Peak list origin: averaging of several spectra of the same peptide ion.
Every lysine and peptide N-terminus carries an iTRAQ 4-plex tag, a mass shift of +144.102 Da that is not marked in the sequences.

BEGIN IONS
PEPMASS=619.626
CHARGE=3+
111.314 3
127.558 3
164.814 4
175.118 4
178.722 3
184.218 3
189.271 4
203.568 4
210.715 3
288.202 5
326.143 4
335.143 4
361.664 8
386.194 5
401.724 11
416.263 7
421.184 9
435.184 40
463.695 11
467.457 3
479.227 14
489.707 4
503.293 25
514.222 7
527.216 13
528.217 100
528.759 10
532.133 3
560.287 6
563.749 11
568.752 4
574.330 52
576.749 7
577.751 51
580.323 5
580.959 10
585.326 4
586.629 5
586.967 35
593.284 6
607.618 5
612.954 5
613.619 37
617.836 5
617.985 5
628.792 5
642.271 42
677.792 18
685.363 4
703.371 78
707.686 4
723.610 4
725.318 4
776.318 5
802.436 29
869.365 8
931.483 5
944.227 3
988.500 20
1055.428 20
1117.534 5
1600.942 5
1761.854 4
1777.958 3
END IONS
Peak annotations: [(175.118, "y1 +R"), (288.202, "y2 +L"), (416.263, "y3 +Q"), (503.293, "y4 +S"), (574.330, "y5 +A"), (703.371, "y6 +E"), (802.436, "y7 +V"), (401.724, "y7++"), (931.483, "y8 +E"), (988.500, "y9 +G"), (1117.534, "y10 +E"), (335.143, "b5++"), (869.365, "b7 +AE"), (435.184, "b7++"), (463.695, "b8++ +G"), (1055.428, "b9 +E"), (528.217, "b9++"), (577.751, "b10++ +V"), (642.271, "b11++ +E"), (677.792, "b12++ +A"), (685.363, "y6-H2O"), (326.143, "b5-H2O++"), (386.194, "b7-H3PO4++"), (479.227, "b9-H3PO4++"), (528.759, "b10-H3PO4++"), (568.752, "b10-H2O++"), (593.284, "b11-H3PO4++"), (586.967, "precursor-H3PO4+++"), (613.619, "precursor-H2O+++")]
Top candidate: RGSGS[+79.9663]AEGEVEASQLR 0.70; or RGS[+79.9663]GSAEGEVEASQLR 0.25
Source protein: Transmembrane protein 40 (Tmem40, Q4FJU9); Protein positions: 127-142; Taxon: Mus musculus

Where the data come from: The sample was taken from Mus musculus. Ions fragmented via HCD.